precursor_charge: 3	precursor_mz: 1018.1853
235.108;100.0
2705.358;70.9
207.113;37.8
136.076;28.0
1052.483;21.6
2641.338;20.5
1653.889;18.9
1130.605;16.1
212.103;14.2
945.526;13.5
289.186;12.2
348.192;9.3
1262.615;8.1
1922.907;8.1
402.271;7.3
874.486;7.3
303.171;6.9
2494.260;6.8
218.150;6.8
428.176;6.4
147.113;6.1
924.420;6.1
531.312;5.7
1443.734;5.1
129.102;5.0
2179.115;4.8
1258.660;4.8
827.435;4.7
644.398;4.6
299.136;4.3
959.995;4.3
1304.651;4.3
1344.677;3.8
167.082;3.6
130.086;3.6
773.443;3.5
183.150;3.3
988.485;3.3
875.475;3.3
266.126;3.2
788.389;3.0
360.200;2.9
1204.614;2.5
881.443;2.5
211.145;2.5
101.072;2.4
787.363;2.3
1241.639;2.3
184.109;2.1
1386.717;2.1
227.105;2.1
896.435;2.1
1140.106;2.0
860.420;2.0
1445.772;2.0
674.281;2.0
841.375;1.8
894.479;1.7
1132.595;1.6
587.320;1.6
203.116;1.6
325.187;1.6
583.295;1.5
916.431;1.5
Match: YALPNSEVM[+15.9949]IHQPLGGAQGQATEIEIAAK [confident]
Modifications: oxidation on M9
Elemental formula: C133H214N36O44S
Calculated monoisotopic mass: 3051.5335 Da
Share of listed intensity explained: 79%
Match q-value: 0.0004
From protein: ATP-dependent Clp protease proteolytic subunit (clpP, P80244)
Location: 113-141
Stretches of unproven order: Y1-A2, S6-V8, M9-I10, H11-Q12, P13-L14, G16-A17, G19-Q20
Marked peaks: {"147.113": "y1", "218.150": "y2", "289.186": "y3", "402.271": "y4", "531.312": "y5", "644.398": "y6", "773.443": "y7", "874.486": "y8", "945.526": "y9", "1130.605": "y11", "1258.660": "y12", "1386.717": "y14", "1443.734": "y15", "1653.889": "y17", "827.435": "y17++", "959.995": "y19++", "2179.115": "y21", "2494.260": "y24", "1304.651": "y25++", "2705.358": "y26", "235.108": "b2", "348.192": "b3", "129.102": "y1-H2O", "130.086": "y1-NH3", "1241.639": "y12-NH3", "1344.677": "y26-NH3++", "207.113": "a2", "183.150": "int LP-CO", "184.109": "int PN-CO", "211.145": "int LP", "212.103": "int PN", "266.126": "int HQ", "299.136": "int PNS", "325.187": "int LPN", "428.176": "int PNSE", "674.281": "int PNSEVM[+15.9949]", "101.072": "imm(Q)", "136.076": "imm(Y)"}

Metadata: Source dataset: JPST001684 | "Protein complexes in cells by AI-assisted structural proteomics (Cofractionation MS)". Sampled organism(s): Bacillus subtilis subsp. subtilis str. 168. Conditions of this sample: strain: 168. The sample was digested using trypsin. Instrument of acquisition: Q Exactive.